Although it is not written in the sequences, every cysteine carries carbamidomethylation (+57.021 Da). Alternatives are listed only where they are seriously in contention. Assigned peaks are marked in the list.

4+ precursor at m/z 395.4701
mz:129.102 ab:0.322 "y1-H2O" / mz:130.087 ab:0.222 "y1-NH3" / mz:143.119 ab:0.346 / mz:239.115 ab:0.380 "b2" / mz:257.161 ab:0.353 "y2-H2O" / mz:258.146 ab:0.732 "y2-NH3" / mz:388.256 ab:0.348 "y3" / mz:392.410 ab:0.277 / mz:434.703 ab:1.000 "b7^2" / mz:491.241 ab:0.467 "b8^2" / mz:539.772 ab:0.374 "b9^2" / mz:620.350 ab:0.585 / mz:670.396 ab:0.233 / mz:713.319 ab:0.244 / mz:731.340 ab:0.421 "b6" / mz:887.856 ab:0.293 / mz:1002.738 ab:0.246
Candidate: THYETVHLPLIQK
Probability correct: 99%
PTMs: none; Theoretical neutral mass: 1577.8566 Da; Intensity explained: 67%; Protein match: DNA, SC124 (AO090124000044, Q2U771); Protein's organism: Aspergillus oryzae; Neutral mass: 1577.851 Da; Residues the ladder does not order: T1-H2, Y3-V6, I11-K13

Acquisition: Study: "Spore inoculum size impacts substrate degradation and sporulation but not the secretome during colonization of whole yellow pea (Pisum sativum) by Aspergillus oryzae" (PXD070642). The study's record names Lathyrus oleraceus and Aspergillus oryzae RIB40. Experimental condition: material: aqueous extract of colonized pea; time: 7 days; medium: whole yellow pea (solid-state fermentation). Protease for the digest: trypsin. Spectra were acquired on Orbitrap Exploris 480.